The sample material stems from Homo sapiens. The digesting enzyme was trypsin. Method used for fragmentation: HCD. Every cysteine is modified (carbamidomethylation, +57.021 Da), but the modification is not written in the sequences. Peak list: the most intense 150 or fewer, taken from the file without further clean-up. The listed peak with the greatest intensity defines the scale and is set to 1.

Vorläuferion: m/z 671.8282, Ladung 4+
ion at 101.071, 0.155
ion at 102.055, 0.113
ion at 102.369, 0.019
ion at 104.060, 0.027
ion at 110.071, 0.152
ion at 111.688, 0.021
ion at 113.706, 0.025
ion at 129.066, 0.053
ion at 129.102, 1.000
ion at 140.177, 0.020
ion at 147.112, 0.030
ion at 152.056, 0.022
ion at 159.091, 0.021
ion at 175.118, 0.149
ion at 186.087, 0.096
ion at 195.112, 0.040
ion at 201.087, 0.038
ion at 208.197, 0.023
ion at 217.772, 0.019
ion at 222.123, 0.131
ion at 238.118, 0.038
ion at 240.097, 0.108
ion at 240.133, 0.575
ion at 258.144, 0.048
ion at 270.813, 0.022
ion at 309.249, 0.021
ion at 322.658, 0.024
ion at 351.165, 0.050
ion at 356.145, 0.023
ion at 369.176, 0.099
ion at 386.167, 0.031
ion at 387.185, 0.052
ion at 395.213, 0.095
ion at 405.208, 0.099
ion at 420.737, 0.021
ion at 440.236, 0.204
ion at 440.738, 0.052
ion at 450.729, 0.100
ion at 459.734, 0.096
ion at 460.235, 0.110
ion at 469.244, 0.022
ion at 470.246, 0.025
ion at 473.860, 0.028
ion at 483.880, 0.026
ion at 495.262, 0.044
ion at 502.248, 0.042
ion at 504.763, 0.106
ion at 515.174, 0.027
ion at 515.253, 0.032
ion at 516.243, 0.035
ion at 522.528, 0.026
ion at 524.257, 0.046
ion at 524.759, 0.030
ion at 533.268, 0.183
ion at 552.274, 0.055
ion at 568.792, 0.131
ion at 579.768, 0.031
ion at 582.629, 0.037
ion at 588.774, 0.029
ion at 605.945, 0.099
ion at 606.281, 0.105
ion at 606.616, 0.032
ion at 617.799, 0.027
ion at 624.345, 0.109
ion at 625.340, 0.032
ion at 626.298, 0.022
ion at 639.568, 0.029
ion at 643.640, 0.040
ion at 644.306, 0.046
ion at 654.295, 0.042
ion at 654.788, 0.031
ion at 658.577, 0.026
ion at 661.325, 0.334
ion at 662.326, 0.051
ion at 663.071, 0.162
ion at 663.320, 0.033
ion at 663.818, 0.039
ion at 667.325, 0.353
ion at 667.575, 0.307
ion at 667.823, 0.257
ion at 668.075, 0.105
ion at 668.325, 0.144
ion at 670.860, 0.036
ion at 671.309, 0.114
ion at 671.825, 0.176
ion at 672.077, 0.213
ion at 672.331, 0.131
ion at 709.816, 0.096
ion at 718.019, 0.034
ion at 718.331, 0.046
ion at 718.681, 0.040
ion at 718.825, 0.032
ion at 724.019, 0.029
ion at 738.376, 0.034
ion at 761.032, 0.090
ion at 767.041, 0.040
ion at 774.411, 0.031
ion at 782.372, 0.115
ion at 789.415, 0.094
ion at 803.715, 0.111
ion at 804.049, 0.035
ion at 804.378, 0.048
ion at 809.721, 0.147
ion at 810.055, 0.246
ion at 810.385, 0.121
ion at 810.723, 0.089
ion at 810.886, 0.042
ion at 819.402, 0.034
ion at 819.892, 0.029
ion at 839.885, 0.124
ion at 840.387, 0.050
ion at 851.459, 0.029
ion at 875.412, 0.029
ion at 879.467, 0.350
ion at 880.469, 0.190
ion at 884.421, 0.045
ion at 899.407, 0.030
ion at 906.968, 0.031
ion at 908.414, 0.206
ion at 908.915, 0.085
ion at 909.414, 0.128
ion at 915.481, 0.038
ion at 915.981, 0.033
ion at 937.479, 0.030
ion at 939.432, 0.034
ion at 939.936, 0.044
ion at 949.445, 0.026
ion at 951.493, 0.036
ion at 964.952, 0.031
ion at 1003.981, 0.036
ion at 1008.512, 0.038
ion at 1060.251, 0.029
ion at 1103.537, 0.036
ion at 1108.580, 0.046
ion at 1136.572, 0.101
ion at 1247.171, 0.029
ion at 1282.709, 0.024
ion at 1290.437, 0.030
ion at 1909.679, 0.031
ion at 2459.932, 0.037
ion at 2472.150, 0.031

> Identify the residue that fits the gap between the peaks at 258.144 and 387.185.
With a residue mass of 129.043, glutamate (E) matches the gap of 129.041.

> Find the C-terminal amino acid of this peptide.
Arginine, i.e. R.

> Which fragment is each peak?
240.13  b2-H2O
667.33  precursor-H2O^4
661.33  y5
667.58  precursor-NH3^4
667.82  precursor-NH3^4 isotope
810.06  y19^3 isotope
672.08  precursor^4 isotope
908.41  y14^2
533.27  y4
671.83  precursor^4
101.07  imm(Q)
110.07  imm(H)
175.12  y1
809.72  y19^3
668.33  precursor-NH3^4 3rd isotope
672.33  precursor^4 2nd isotope
909.41  y14^2 2nd isotope
839.89  y13^2
810.39  y19^3 2nd isotope
782.37  y12^2
102.06  a1
460.24  y7^2 isotope
606.28  y14^3 isotope
668.08  precursor-NH3^4 2nd isotope
450.73  y7-H2O^2
605.95  y14^3
369.18  b3-H2O
405.21  y3
459.73  y7^2
709.82  y11-NH3^2
395.21  y6^2
789.42  y6
810.72  y19^3 3rd isotope
908.92  y14^2 isotope
552.27  b9-H2O^2
387.19  b3
662.33  y5 isotope
840.39  y13^2 isotope
258.14  b2
524.26  y8^2
718.33  y11^2
939.94  b15-NH3^2
654.30  y10^2
643.64  y15^3
1103.54  b9-H2O
1003.98  b16-NH3^2
516.24  y4-NH3
718.02  b17^3
738.38  b6-H2O
939.43  b15-H2O^2
819.40  b13^2
515.25  y4-H2O
606.62  y14^3 2nd isotope
579.77  y9-H2O^2
964.95  y15^2
386.17  internal EQQ
524.76  y8^2 isotope
899.41  y14-H2O^2
588.77  y9^2
639.57  y20^4
724.02  y17^3
851.46  b7-H2O
875.41  b14-NH3^2

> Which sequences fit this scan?
- EKEQQLLHDKQMEEEKQQTER | confident